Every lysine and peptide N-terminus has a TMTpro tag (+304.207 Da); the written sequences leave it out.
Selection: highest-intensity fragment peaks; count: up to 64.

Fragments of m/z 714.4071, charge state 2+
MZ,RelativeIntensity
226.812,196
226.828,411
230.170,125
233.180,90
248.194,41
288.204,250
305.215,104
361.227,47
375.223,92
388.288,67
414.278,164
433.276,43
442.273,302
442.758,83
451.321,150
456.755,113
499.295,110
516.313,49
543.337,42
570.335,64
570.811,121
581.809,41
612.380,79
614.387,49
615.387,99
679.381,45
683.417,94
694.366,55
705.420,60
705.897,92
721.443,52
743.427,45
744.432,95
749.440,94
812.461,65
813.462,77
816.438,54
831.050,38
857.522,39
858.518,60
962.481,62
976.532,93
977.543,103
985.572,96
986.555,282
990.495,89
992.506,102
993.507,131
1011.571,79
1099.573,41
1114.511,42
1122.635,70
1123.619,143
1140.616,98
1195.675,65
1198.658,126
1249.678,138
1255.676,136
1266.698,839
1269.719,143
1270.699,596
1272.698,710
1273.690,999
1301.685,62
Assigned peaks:
y2+: 288.20
y4+: 516.31
y5+: 679.38
y6+: 816.44
b1+: 442.27
b2+: 499.30
b3+: 612.38
b4+: 749.44
b4++: 375.22
b5++: 456.76
b6+: 1011.57
b7+: 1140.62
b7++: 570.81
a1+: 414.28
a4+: 721.44
prec-NH3++: 705.90
whole tag: 305.22
Sequence: HGLHYVELR
ID confidence: 99%
Elemental formula: C59[13C]7H103N17[15N]2O16
Calculated mass: 1426.8006 Da
Mass error: -0.6 ppm
Share of listed intensity explained: 21%
Backbone bonds with an ion: 7 of 8
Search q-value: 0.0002
Measured neutral mass: 1426.800 Da
Stretches of unproven order: L8-R9
Probably co-isolated: HGALEYK/2 at m/z 713.42, with y1+ 451.32, b3+ 570.34, y2+ 614.39, b4+ 683.42, y3+ 743.43, b5+ 812.46

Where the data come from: Proteins were proteolysed with trypsin. What were the spectra measured on? Orbitrap Fusion Lumos.